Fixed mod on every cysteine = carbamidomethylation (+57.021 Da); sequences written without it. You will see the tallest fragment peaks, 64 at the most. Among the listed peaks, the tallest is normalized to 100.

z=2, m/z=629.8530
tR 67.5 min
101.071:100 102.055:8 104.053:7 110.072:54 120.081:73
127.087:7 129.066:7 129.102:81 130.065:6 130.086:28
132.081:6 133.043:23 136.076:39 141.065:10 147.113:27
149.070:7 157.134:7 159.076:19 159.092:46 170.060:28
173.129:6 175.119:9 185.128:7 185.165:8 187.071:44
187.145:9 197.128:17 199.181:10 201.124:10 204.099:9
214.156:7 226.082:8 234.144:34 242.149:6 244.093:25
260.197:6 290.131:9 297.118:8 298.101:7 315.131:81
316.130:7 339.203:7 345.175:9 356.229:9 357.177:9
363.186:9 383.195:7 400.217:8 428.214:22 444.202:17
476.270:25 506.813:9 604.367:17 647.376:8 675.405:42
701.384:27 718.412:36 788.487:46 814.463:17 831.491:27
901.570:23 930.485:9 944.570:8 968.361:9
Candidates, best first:
1. ADQLLAK(+43.01)LESK | 0.90
PTMs: carbamylation on K7; Monoisotopic mass: 1257.6929 Da; Share of listed intensity explained: 50%; Backbone bonds with an ion: 9 of 10; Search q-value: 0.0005
Annotation:
| m/z | ion |
|---|---|
| 147.113 | y1 |
| 234.144 | y2 |
| 363.186 | y3 |
| 476.270 | y4 |
| 647.376 | y5 |
| 718.412 | y6 |
| 831.491 | y7 |
| 944.570 | y8 |
| 187.071 | b2 |
| 315.131 | b3 |
| 428.214 | b4 |
| 129.102 | y1-H2O |
| 130.086 | y1-NH3 |
| 345.175 | y3-H2O |
| 701.384 | y6-NH3 |
| 814.463 | y7-NH3 |
| 297.118 | b3-H2O |
| 298.101 | b3-NH3 |
| 159.076 | a2 |
| 400.217 | a4 |
| 356.229 | LAK(+43.01) internal |
| 357.177 | DQL internal |
| 101.071 | immonium Q |
| 102.055 | immonium E |

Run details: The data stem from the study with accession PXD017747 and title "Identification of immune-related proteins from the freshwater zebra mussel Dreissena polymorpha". Sample: Dreissena polymorpha. Proteins were proteolysed with trypsin. Acquired on Q Exactive HF.